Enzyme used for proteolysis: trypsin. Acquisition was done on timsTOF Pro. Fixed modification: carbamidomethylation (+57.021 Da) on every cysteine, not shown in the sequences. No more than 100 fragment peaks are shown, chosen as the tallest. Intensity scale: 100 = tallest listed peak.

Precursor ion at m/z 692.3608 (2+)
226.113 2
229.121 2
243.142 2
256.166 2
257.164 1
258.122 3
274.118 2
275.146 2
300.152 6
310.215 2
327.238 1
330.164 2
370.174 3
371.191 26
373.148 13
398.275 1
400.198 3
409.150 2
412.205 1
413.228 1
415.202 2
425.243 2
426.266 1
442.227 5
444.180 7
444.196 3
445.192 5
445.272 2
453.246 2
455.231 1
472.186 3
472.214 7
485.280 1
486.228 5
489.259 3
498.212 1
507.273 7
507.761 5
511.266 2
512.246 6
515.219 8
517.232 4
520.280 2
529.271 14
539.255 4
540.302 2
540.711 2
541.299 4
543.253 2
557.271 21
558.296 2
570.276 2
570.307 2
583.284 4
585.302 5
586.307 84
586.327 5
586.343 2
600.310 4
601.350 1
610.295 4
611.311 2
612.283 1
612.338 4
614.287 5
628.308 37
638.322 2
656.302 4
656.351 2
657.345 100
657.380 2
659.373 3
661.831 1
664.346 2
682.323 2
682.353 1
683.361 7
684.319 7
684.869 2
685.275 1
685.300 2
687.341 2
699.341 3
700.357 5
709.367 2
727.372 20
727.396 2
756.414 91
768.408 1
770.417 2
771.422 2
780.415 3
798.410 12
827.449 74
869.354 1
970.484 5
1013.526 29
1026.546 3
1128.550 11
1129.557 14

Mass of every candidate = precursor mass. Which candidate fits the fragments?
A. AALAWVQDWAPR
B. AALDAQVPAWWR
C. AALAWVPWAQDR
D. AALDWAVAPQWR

D (AALDWAVAPQWR). Count the b and y ions that match: 4 for A, 6 for B, 4 for C and 14 for D.

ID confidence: near certain
Annotation:
y3	489.26
y4	586.31
y5	657.35
y6	756.41
y7	827.45
y8	1013.53
y8^2	507.27
y9	1128.55
b3	256.17
b4	371.19
b5	557.27
b6	628.31
b7	727.37
b8	798.41
b5-H2O	539.26
b6-H2O	610.30
b7-H2O	709.37
a6	600.31
a8	770.42
parent-H2O^2	683.36
internal WA	258.12
internal ALD	300.15
internal DWA	373.15
internal DWAV	472.21
y9 isotope	1129.56